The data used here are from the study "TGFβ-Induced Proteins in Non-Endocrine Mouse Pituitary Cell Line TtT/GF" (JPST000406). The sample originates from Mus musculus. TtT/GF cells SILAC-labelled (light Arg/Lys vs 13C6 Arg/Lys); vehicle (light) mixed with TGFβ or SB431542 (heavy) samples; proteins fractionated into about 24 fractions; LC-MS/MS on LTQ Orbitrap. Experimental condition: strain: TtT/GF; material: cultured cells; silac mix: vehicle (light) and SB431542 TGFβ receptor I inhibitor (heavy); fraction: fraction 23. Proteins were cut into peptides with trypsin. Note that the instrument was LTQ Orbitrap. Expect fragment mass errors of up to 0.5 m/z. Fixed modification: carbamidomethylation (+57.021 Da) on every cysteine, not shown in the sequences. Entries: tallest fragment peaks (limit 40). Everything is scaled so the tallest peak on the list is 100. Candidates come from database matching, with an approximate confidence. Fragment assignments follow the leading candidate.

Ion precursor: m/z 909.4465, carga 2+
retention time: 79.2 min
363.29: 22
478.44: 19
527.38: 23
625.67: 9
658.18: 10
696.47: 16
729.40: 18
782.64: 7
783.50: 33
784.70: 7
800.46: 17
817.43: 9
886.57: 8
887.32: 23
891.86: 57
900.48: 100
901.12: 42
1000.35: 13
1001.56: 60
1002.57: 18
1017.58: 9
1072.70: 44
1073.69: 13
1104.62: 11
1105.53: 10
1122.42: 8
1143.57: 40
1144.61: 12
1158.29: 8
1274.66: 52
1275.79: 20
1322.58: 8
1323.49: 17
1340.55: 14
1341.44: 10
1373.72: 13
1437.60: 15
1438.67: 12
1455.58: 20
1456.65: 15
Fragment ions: 363.29 (y3), 478.44 (y4), 527.38 (b5-17), 658.18 (b6-17), 696.47 (y6), 729.40 (b7-17), 783.50 (y7), 784.70 (y7 M+1), 800.46 (b8-17), 817.43 (b8), 900.48 (precursor-18(2+)), 1001.56 (y9), 1002.57 (y9 M+1), 1017.58 (b10-18), 1072.70 (y10), 1073.69 (y10 M+1), 1122.42 (b11), 1143.57 (y11), 1144.61 (y11 M+1), 1274.66 (y12), 1275.79 (y12 M+1), 1322.58 (b13-18), 1340.55 (b13), 1341.44 (b13 M+1), 1373.72 (y13), 1437.60 (b14-18), 1455.58 (b14), 1456.65 (b14 M+1)
Candidate sequences:
1. QSTQVMAASMSAFDPLK(+6.02) | 99%
PTMs: a heavy SILAC label on K17; Chemical formula: C71[13C]6H126N20O26S2; Calculated monoisotopic mass: 1816.8795 Da; Precursor mass error: -0.6 ppm; Intensity explained: 75%; Bond coverage: 9 of 16; Species: Mus musculus; Observed mass: 1816.878 Da; Residues the ladder does not order: Q1-Q4, S9-M10, A12-F13, P15-K17